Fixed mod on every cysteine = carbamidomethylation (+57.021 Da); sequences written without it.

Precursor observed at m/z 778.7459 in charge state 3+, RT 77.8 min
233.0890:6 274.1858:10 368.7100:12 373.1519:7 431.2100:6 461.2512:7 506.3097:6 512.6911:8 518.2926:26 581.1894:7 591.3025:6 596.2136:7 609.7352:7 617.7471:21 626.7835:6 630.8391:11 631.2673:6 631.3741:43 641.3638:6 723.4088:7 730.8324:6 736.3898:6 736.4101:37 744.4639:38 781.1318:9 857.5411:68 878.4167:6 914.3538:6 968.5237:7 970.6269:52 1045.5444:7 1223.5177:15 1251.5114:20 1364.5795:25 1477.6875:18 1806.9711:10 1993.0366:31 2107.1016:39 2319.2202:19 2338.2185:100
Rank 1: NINWDNHDNQILILISQGVK
Confidence: 90%
Other candidates: none found
Modifications: none | Precursor error: +1.3 ppm | Matched intensity: 57% | Cleavages seen: 9 of 19 | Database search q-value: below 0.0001 | From protein: Response regulator receiver protein (Fjoh_2083, A5FI58)
Peak labels:
* 857.5411 = y8
* 970.6269 = y9
* 631.3741 = y6
* 2107.1016 = y18
* 744.4639 = y7
* 1993.0366 = y17
* 518.2926 = y5
* 1364.5795 = b11
* 617.7471 = b10-NH3^2
* 1251.5114 = b10
* 1477.6875 = b12
* 1223.5177 = a10
* 1806.9711 = y16
* 1045.5444 = y18-NH3^2
* 730.8324 = b12-NH3^2

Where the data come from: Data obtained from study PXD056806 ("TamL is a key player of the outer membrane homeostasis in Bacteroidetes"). The sample comes from Flavobacterium johnsoniae. Sample details: medium: CYE medium. Enzyme used for proteolysis: trypsin. The spectra were recorded on timsTOF Pro.